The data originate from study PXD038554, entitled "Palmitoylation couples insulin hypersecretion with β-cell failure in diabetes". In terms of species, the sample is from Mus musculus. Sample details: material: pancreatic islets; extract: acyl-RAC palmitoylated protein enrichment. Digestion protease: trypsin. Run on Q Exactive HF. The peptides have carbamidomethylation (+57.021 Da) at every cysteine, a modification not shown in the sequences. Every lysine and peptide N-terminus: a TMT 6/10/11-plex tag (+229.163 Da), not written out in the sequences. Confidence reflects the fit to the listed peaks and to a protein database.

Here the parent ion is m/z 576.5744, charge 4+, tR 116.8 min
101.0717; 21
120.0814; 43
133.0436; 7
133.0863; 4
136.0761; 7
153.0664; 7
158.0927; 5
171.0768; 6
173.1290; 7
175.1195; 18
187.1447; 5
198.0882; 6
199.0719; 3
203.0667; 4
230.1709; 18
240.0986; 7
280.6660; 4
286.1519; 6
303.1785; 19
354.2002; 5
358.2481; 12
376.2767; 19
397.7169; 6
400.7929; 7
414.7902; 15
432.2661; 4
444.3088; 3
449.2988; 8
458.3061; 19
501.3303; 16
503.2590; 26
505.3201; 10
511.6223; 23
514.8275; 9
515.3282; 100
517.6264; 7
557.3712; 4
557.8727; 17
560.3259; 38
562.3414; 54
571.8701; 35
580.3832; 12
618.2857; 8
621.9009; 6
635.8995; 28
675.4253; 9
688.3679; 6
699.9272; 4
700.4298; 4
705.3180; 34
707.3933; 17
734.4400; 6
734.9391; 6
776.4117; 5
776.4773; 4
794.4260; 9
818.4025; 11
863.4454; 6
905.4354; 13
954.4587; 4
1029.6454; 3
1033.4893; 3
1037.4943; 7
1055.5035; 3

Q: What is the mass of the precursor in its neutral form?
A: The expression (m/z − 1.00728) × 4 evaluates to 2302.268 Da.

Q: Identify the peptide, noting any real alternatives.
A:
  KQISNLQQSISDAEQR - 99%

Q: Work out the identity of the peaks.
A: y1 (175.1195) | y2 (303.1785) | y4 (503.2590) | y5 (618.2857) | y6 (705.3180) | y7 (818.4025) | y8 (905.4354) | y9 (1033.4893) | b2++ (358.2481) | b3++ (414.7902) | b4++ (458.3061) | b5 (1029.6454) | b5++ (515.3282) | b6++ (571.8701) | b7++ (635.8995) | b8++ (699.9272) | y1-NH3 (158.0927) | y2-NH3 (286.1519) | b4-H2O++ (449.2988) | b9-H2O++ (734.4400) | b9-NH3++ (734.9391) | internal SD (203.0667) | immonium Q (101.0717) | whole tag (230.1709) | b8++ 13C (700.4298)
Likely interfering peptide: TTQFSCTLGEK (3+), giving y1 (376.2767) | b2 (432.2661) | y2 (505.3201) | b3 (560.3259) | y3 (562.3414) | y4 (675.4253) | b4 (707.3933) | y5 (776.4773) | b5 (794.4260) | b6 (954.4587) | b7 (1055.5035)